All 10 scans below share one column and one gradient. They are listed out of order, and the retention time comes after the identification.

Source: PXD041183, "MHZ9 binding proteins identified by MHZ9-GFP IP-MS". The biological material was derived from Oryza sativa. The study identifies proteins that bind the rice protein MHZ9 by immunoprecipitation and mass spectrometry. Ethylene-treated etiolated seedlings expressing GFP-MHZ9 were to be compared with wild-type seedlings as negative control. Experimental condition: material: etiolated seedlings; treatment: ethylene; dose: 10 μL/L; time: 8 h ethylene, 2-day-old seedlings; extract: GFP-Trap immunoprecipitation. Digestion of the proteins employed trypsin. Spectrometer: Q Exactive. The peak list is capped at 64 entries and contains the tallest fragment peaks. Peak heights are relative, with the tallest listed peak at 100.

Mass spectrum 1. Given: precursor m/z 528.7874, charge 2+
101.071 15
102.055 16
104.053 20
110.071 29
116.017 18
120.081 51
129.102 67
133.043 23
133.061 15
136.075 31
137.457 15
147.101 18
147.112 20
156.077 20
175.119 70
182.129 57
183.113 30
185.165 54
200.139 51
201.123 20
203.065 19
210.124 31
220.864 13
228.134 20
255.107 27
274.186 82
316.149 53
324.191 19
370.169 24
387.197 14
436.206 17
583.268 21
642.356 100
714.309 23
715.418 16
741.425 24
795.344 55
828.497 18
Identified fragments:
y1: 175.119
b2: 203.065
b3: 316.149
y3-17: 370.169
y3: 387.197
y6: 642.356
y7: 741.425
Candidate sequences:
  SDLVAALPDR, high
Retention time: 35.2 min

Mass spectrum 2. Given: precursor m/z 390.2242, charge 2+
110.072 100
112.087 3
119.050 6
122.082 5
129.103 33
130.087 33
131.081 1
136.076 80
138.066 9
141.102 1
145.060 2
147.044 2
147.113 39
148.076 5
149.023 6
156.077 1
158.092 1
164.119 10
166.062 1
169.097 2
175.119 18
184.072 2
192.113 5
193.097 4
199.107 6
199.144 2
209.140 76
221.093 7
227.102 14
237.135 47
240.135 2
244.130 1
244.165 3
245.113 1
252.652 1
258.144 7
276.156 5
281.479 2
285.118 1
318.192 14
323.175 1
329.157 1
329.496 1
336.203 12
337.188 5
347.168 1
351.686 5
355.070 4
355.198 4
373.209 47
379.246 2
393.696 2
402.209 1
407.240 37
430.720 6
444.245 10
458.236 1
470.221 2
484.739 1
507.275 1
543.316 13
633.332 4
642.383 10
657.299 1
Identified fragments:
imm H: 110.072
y1-18: 129.103
y1-17: 130.087
internal AP-28: 141.102
y1: 147.113
internal AP: 169.097
internal PE-28: 199.107
internal VV: 199.144
a2: 209.140
internal PE: 227.102
b2: 237.135
b5^2: 252.652
y2-18: 258.144
y2: 276.156
b3-18: 318.192
b3: 336.203
y3-18: 355.198
y3: 373.209
a4: 379.246
b4: 407.240
y4: 444.245
y5: 543.316
b6: 633.332
y6: 642.383
Candidate sequences:
  HVVAPEK, high
Retention time: 9.0 min

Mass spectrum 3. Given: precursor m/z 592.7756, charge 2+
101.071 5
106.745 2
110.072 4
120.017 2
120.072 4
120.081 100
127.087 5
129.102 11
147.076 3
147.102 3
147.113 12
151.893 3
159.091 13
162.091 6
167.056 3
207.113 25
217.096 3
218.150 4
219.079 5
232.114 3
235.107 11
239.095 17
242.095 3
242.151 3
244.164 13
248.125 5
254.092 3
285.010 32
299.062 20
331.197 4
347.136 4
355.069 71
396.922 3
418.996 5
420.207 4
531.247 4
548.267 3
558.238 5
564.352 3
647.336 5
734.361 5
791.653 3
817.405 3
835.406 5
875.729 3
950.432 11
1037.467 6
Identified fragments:
imm Q: 101.071
imm F: 120.081
y1-18: 129.102
y1: 147.113
a2: 207.113
b2-18: 217.096
y2: 218.150
b2: 235.107
y4: 420.207
y5-17: 531.247
y5: 548.267
y6: 647.336
y7: 734.361
y8-18: 817.405
y8: 835.406
y9: 950.432
y10: 1037.467
Candidate sequences:
  FSDTSVQSDAK, high
Retention time: 19.0 min

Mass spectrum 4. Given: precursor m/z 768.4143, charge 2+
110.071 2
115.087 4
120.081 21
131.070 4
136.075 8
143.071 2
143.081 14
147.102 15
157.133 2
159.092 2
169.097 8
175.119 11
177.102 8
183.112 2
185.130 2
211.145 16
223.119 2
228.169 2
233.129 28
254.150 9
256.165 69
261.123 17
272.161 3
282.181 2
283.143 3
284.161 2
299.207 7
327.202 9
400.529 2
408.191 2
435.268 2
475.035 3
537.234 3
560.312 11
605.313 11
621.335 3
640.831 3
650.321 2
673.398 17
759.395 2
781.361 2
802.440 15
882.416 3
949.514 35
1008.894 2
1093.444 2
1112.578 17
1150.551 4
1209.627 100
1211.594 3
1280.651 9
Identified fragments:
a2: 115.087
imm F: 120.081
imm Y: 136.075
b2: 143.081
internal AL-28: 157.133
internal AP: 169.097
y1: 175.119
internal AL: 185.130
a3: 228.169
internal PY-28: 233.129
b3: 256.165
internal PY: 261.123
internal LAP: 282.181
a4: 299.207
b4: 327.202
internal PYF: 408.191
internal PYFE: 537.234
y5: 560.312
y10^2: 605.313
y11^2: 640.831
internal PYFEL: 650.321
y6: 673.398
y7: 802.440
y8: 949.514
y9: 1112.578
y10: 1209.627
y11: 1280.651
Candidate sequences:
  AALAPYFELTNAVR, high
Retention time: 49.3 min

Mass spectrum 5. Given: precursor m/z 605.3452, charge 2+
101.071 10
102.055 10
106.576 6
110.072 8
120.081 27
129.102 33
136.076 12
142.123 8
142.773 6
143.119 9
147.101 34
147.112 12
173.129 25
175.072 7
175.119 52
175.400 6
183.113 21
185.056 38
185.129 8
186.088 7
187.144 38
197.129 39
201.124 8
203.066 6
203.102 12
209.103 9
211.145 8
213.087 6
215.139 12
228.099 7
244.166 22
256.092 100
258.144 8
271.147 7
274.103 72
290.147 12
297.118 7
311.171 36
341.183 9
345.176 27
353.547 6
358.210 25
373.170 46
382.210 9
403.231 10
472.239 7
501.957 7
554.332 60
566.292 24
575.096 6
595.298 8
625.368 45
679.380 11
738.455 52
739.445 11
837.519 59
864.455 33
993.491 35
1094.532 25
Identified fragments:
y1-18: 129.102
y1: 147.112
a2: 175.072
b2-18: 185.056
internal LA: 185.129
internal PV: 197.129
b2: 203.066
y2: 244.166
b3-18: 256.092
internal SAV: 258.144
b3: 274.103
internal PVN: 311.171
y3-17: 341.183
a4: 345.176
y3: 358.210
b4: 373.170
internal APVN: 382.210
b5: 472.239
y5: 554.332
y6: 625.368
y7: 738.455
y8: 837.519
Candidate sequences:
  DSAVVLAPVNPK, high
Retention time: 32.3 min

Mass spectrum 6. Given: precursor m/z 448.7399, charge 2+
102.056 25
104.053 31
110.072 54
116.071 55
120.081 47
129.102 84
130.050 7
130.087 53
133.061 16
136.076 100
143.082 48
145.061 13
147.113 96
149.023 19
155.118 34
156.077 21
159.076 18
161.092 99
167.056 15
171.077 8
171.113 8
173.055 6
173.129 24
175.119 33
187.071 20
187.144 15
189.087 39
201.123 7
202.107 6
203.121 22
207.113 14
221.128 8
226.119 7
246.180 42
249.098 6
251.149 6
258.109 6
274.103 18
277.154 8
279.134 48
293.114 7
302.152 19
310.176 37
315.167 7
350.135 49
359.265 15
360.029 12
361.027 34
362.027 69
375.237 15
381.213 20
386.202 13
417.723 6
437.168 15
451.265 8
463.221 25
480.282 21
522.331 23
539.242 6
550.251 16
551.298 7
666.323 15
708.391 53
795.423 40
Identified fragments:
imm E: 102.056
y1-18: 129.102
y1-17: 130.087
imm Y: 136.076
y1: 147.113
a2: 161.092
b2-18: 171.077
b2: 189.087
y2: 246.180
internal SGE: 274.103
internal GEY: 350.135
y3: 359.265
internal SGEY: 437.168
internal GEYL: 463.221
y4: 522.331
y6: 708.391
y7: 795.423
Candidate sequences:
  TSGEYLVK, high
Likely also present: KDAAENTMVAYK (3+), giving y2 310.176, b3 315.167, y3 381.213, b4 386.202, y4 480.282
Retention time: 22.0 min

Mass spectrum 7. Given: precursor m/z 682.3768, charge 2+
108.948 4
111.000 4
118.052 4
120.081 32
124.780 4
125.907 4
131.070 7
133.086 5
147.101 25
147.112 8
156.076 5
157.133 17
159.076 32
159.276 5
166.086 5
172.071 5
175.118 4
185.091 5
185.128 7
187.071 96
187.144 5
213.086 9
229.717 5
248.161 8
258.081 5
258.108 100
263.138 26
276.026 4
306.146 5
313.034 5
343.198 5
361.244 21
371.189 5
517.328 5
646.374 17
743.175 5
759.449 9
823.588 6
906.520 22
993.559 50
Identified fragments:
imm F: 120.081
y1: 147.112
internal AI-28: 157.133
a2: 159.076
internal AI: 185.128
b2: 187.071
y2: 248.161
b3: 258.108
a4: 343.198
y3: 361.244
b4: 371.189
y5: 517.328
y6: 646.374
y7: 759.449
y8: 906.520
y9: 993.559
Candidate sequences:
  DAAISFLEGVITK, high
Retention time: 51.8 min

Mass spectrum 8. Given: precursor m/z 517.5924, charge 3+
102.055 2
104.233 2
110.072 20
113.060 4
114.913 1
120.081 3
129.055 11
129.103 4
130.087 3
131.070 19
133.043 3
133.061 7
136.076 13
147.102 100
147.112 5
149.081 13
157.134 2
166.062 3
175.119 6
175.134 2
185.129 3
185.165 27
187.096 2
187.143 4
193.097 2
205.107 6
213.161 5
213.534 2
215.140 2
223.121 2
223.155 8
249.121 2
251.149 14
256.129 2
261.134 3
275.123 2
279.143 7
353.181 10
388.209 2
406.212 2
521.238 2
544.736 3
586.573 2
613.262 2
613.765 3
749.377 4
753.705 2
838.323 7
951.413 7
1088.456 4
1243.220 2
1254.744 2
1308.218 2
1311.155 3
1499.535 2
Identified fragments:
imm H: 110.072
y1-18: 129.103
y1-17: 130.087
imm C(cam): 133.043
y1: 147.112
a2: 185.165
b2: 213.161
internal LHH: 388.209
y3: 406.212
y4: 521.238
y9^2: 544.736
y10^2: 613.262
y10^2 isotope: 613.765
y7: 838.323
y8: 951.413
y9: 1088.456
Candidate sequences:
  LVLHHLSDDDC[Carbamidomethyl]VK, high
Retention time: 26.1 min

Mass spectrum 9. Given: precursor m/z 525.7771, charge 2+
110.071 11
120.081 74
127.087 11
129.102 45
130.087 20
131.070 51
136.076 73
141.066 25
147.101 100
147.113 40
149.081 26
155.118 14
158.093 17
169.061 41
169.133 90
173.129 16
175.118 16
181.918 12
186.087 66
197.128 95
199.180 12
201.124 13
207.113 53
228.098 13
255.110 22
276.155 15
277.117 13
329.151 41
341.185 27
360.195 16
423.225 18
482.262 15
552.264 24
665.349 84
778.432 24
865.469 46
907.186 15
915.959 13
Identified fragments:
imm F: 120.081
y1-18: 129.102
y1-17: 130.087
y1: 147.113
a2: 158.093
b2-17: 169.061
b2: 186.087
b3-18: 255.110
y2: 276.155
y3: 423.225
b5-17: 482.262
y4: 552.264
y5: 665.349
y6: 778.432
y7: 865.469
Candidate sequences:
  ANSLLEFEK, high
Retention time: 39.9 min

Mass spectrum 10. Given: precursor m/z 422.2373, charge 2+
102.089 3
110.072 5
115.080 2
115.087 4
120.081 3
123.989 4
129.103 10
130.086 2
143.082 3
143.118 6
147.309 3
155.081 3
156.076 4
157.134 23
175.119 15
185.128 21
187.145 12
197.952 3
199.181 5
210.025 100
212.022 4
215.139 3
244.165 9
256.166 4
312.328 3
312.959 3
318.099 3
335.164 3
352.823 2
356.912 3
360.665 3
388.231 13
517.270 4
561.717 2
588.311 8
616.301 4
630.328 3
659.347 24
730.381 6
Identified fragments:
a2: 157.134
y1: 175.119
b2: 185.128
b3: 256.166
y4: 388.231
y5: 517.270
y6: 588.311
y7: 659.347
y8: 730.381
Candidate sequences:
  IAAAEAAAR, high
Retention time: 13.9 min